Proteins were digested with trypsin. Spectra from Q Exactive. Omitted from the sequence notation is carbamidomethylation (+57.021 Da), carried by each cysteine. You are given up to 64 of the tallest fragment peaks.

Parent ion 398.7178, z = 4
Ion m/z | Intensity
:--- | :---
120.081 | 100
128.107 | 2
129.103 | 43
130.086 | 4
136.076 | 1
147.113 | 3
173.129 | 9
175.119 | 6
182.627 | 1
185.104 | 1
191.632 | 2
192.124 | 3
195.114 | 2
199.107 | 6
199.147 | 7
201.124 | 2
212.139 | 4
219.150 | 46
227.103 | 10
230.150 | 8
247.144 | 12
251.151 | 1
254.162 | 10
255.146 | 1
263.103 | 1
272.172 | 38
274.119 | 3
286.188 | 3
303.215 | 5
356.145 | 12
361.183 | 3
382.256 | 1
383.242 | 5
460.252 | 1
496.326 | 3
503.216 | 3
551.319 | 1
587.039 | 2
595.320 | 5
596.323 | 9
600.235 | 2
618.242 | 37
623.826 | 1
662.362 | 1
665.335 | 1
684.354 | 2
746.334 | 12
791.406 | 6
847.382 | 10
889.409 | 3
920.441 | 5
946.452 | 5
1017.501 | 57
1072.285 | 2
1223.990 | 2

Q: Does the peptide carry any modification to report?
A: No modification to report.

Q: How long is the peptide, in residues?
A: Residues: 13.

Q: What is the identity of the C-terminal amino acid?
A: Residue: lysine (K).

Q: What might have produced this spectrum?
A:
1) VFVTKPEEFDPRK (prob. 99%)

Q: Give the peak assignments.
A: 120.081 (imm. F), 129.103 (y1-H2O), 130.086 (y1-NH3), 147.113 (y1), 173.129 (int(VT-CO)), 192.124 (y3-NH3++), 199.107 (int(PE-CO)), 201.124 (int(VT)), 212.139 (int(TK-H2O)), 219.150 (a2), 227.103 (int(PE)), 230.150 (int(TK)), 247.144 (b2), 254.162 (int(PR)), 263.103 (int(FD)), 286.188 (y2-NH3), 303.215 (y2), 356.145 (int(PEE)), 382.256 (y3-H2O), 383.242 (y3-NH3), 503.216 (int(PEEF)), 618.242 (int(PEEFD)), 623.826 (y10++), 662.362 (y5), 791.406 (y6), 920.441 (y7), 1017.501 (y8)